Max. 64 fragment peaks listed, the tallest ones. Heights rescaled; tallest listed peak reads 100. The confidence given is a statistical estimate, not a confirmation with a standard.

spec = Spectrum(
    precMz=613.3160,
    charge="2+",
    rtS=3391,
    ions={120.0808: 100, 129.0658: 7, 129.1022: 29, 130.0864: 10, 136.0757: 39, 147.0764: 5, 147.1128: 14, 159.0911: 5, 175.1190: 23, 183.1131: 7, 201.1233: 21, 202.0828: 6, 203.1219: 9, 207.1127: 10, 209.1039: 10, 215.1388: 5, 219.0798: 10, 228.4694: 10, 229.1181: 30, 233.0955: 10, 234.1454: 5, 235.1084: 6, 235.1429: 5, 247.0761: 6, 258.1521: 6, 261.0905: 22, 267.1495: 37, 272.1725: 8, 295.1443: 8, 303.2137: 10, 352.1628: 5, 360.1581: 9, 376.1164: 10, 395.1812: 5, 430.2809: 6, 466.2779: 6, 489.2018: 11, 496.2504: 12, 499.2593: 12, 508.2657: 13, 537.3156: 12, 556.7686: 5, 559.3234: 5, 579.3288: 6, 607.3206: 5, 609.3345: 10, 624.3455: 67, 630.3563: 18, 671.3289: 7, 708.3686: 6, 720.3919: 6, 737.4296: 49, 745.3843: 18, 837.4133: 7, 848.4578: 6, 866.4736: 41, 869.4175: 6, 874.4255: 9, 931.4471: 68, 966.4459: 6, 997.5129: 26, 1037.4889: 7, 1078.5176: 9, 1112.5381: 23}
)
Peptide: LDMEISAYRK (0.99)
Modifications: none
Elemental formula: C53H88N14O17S
Theoretical neutral mass: 1224.6173 Da
Mass error: +0.2 ppm
Bond coverage: 9 of 9
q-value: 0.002
Species: Homo sapiens
Measured neutral mass: 1224.617 Da
Specificity: one end was not made by the enzyme
Assigned peaks: 147.11: y1, 303.21: y2, 466.28: y3, 537.32: y4, 624.35: y5, 737.43: y6, 866.47: y7, 997.51: y8, 499.26: y8++, 1112.54: y9, 556.77: y9++, 229.12: b2, 360.16: b3, 489.20: b4, 129.10: y1-H2O, 130.09: y1-NH3, 607.32: y5-NH3, 848.46: y7-H2O, 201.12: a2, 207.11: AY-CO internal, 219.08: DM-CO internal, 233.10: ME-CO internal, 235.11: AY internal, 247.08: DM internal, 261.09: ME internal, 376.12: DME internal, 136.08: immonium Y

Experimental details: The specimen is from Homo sapiens. The sample: strain: HEK-293T; material: nuclear extract; extract: mNeonGreen-Trap immunoprecipitation. Enzyme: trypsin. MS instrument: Orbitrap Exploris 480 | fragmentation: HCD.